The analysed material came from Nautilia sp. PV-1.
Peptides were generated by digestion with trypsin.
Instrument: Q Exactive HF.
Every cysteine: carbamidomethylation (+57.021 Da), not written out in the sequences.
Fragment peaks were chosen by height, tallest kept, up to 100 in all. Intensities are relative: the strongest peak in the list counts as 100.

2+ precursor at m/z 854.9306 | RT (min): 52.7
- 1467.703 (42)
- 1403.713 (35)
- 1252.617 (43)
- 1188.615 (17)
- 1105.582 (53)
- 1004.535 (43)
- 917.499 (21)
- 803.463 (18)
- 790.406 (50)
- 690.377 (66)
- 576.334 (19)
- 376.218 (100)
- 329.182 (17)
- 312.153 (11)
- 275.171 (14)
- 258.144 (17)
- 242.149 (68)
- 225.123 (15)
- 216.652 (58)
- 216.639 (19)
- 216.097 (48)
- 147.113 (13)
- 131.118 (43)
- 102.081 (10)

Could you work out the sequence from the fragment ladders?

The 2+ precursor at m/z 854.9306 corresponds to a neutral mass of 1707.847 Da.

y series from the C-terminal end, starting value H2O + H+ (19.018):
y1 147.113: +128.095 = K
y2 275.171: +128.058 = Q
y3 376.218: +101.047 = T
y5 576.334: +200.116 = tentatively L/I + S, or T + V, order unknown
y6 690.377: +114.043 = N
y7 803.463: +113.086 = L/I
y8 917.499: +114.036 = N
y9 1004.535: +87.036 = S
y10 1105.582: +101.047 = T
y11 1252.617: +147.035 = M(+15.99)
y13 1467.703: +215.086 = tentatively N + T, or Q + S, order unknown
Spacing between the final y ion and MH+: 241.15 = tentatively L/I + Q, order unknown

The b ions, taken from the N-terminus, build up from a proton (1.007):
b2 242.149: +241.142 = tentatively L/I + Q, order unknown
b3 329.182: +87.033 = S

Given the precursor mass, the b ion at 329.182 and the y ion at 1252.617 break bonds that are 128.06 apart: Q

What the steps support is [gap 241.142]SQM(ox)TSNLN[gap 200.116]TQK; they leave the rest open. Mass does not tell L from I, so L stands for either.

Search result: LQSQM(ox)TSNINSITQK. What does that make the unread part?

LQ accounts for the 241.142 gap (calc. 241.143).
SI accounts for the 200.116 gap (calc. 200.116).
Calculated mass 1707.846 Da; observed 1707.847 Da.

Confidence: 99%
Matched peaks: y1 at 147.113, internal-QS at 216.097, b2-NH3 at 225.123, b2 at 242.149, y2-NH3 at 258.144, y2 at 275.171, b3-NH3 at 312.153, b3 at 329.182, y3 at 376.218, y5 at 576.334, y6 at 690.377, y7 at 803.463, y8 at 917.499, y9 at 1004.535, y10 at 1105.582, y11-CH4SO at 1188.615, y11 at 1252.617, y13-CH4SO at 1403.713, y13 at 1467.703